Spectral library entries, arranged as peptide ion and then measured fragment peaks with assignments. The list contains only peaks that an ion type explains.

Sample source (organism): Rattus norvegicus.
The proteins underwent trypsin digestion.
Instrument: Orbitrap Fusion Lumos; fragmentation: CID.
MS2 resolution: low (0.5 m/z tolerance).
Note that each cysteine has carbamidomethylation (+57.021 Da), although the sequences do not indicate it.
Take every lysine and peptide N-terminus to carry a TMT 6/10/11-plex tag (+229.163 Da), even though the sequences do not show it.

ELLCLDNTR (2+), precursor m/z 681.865
331.2 76 a(1)
359.1 129 b(1)
373.1 84 y(3)-NH3
390.2 439 y(3)
472.2 145 b(2)
473.1 36 b(2) isotope
488.2 31 y(4)-NH3
505.1 35 y(4)
557.4 26 a(3)
585.3 225 b(3)
618.3 72 y(5)
673.0 333 precursor-H2O++
717.4 29 a(4)
745.4 158 b(4)
778.3 167 y(6)
858.4 152 b(5)
891.4 181 y(7)
973.5 999 b(6)
1004.5 253 y(8)
1087.6 81 b(7)
1188.6 86 b(8)
How sure: 0.99

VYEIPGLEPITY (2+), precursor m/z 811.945
283.1 59 y(2)
493.2 409 y(4)
494.3 22 y(4) isotope
621.4 46 b(3)
622.3 152 y(5)
734.4 553 b(4)
792.3 31 y(7)
802.9 103 precursor-H2O++
889.5 582 y(8)
890.6 33 y(8) isotope
1001.6 286 b(7)
1130.6 999 b(8)
1340.8 136 b(10)
How sure: 0.99

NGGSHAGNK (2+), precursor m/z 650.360
344.1 283 b(1)
376.2 219 y(1)
401.3 61 b(2)
458.3 88 b(3)
490.2 98 y(2)
545.2 202 b(4)
547.2 416 y(3)
618.3 359 y(4)
619.1 85 y(4) isotope
641.2 999 precursor-H2O++
682.2 231 b(5)
753.4 280 b(6)
755.4 179 y(5)
810.4 78 b(7)
842.4 81 y(6)
899.5 131 y(7)
924.5 157 b(8)
956.5 336 y(8)
How sure: 0.99

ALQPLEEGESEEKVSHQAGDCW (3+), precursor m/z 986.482
414.3 64 b(2)
542.3 169 b(3)
608.2 56 y(5)
718.2 52 y(6)-H2O
736.2 96 y(6)
752.5 39 b(5)
784.2 319 b(17)+++
807.9 332 b(18)+++
827.0 150 b(19)+++
865.4 999 b(20)+++
873.3 117 y(7)
881.5 195 b(6) or y(13)++
918.7 385 b(21)+++
946.3 53 y(14)++
950.2 488 b(13)++
960.3 200 y(8)
961.3 71 y(8) isotope
974.9 153 y(15)++
999.8 391 b(14)++
1010.5 72 b(7)
1011.6 43 b(7) isotope
1034.3 108 b(15)-H2O++
1039.2 44 y(16)++
1043.3 389 b(15)++
1059.4 49 y(9)
1067.6 39 b(8)
1102.8 143 b(16)-H2O++
1111.8 515 b(16)++
1175.9 428 b(17)++
1196.6 93 b(9)
1208.9 209 y(19)++
1211.5 91 b(18)++
1297.5 207 b(20)++
1412.8 43 b(11)
How sure: 0.99